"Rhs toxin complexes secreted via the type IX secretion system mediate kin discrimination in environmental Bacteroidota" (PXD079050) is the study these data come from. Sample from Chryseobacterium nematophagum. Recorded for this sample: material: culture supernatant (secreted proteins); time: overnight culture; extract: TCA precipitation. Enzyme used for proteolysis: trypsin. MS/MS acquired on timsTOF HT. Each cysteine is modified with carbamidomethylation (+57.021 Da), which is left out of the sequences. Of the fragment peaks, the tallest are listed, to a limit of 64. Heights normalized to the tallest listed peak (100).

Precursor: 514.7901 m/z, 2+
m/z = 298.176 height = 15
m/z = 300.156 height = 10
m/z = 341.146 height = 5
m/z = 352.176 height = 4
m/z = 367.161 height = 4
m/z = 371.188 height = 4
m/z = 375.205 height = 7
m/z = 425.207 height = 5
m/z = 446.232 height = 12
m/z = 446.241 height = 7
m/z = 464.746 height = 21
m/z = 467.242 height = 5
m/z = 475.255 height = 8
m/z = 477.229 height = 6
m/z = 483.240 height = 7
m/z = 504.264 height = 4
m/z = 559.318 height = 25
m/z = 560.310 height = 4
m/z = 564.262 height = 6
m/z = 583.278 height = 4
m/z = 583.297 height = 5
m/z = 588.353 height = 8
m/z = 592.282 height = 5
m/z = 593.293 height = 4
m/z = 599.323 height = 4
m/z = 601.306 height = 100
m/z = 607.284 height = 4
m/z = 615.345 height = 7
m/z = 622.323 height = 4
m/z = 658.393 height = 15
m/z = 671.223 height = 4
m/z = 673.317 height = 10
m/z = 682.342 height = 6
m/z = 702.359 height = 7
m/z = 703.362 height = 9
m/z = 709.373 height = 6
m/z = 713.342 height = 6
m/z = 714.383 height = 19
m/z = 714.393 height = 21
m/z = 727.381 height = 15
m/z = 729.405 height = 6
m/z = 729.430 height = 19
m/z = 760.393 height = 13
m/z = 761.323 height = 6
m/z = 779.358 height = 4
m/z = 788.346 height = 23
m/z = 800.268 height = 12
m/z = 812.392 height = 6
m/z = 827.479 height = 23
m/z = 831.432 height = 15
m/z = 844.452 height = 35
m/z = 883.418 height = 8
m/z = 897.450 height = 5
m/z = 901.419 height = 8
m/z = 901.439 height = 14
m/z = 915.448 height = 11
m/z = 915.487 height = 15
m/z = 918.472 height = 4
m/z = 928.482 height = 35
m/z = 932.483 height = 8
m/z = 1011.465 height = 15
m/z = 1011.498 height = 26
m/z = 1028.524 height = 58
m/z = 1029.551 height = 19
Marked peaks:
m/z 300.156: b3
m/z 371.188: b4
m/z 375.205: y3
m/z 446.232: y4
m/z 559.318: y5
m/z 658.393: y6
m/z 729.430: y7
m/z 844.452: y8
m/z 915.487: y9
Assignment: LADAVIANNK [99%]
Elemental formula: C44H77N13O15
Mass error: -0.5 ppm
Intensity explained: 18%
Bond coverage: 7 of 9
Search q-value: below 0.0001
Protein match: Outer membrane protein assembly factor BamD (bamD, A0A3M7TGE9)
Precursor neutral mass: 1027.566 Da
Order not shown by the fragments: N8-K10